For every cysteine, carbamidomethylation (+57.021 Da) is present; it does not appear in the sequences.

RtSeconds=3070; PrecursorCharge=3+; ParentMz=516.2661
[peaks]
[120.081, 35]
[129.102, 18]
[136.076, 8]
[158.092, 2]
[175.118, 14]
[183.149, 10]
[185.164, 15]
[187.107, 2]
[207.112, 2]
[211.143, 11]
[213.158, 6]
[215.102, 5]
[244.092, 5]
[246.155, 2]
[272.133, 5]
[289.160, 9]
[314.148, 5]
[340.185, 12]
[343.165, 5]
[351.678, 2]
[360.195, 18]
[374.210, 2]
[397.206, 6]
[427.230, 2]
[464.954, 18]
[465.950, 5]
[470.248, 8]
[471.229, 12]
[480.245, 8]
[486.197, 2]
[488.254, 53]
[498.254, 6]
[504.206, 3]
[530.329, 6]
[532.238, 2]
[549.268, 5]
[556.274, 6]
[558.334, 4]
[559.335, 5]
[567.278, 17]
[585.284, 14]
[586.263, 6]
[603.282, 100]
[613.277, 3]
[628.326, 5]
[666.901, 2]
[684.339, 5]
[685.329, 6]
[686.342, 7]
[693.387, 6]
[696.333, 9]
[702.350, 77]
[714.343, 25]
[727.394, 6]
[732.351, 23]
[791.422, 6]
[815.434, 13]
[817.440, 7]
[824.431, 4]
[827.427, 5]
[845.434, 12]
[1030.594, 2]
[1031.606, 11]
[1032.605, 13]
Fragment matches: 603.282 [y5+]; 702.350 [y6+]; 488.254 [y4+]; 120.081 [imm. F]; 714.343 [b7-H2O+]; 732.351 [b7+]; 360.195 [y3+]; 567.278 [b6-H2O+]; 185.164 [internal-IV-CO]; 175.118 [y1+]; 585.284 [b6+]; 815.434 [y7+]; 340.185 [b3+]; 845.434 [b8+]; 471.229 [y4-NH3+]; 211.143 [b2+]; 183.149 [a2+]; 289.160 [y2+]; 480.245 [b5-H2O+]; 470.248 [y4-H2O+]; 817.440 [a8+]; 498.254 [b5+]; 397.206 [b4+]; 685.329 [y6-NH3+]; 213.158 [internal-IV]; 215.102 [internal-VD]; 272.133 [y2-NH3+]; 343.165 [y6-NH3++]; 684.339 [y6-H2O+]; 827.427 [b8-H2O+]; 244.092 [internal-DQ]; 187.107 [internal-VD-CO]; 351.678 [y6++]; 158.092 [y1-NH3+]
Peptide matches: {"PLEGTSFIVDQANR": "near certain, 99%"}
Modifications: none
Monoisotopic mass: 1545.7787 Da
Cleavages seen: 12 of 13
Protein match: Zyxin (ZYX, Q15942)
Position in protein: 476-489
Taxon: Homo sapiens
Observed mass: 1545.776 Da
Order taken from the database: P1-L2

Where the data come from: The biological material was derived from Homo sapiens. The proteins were cleaved with trypsin. Note that fragmentation was by HCD.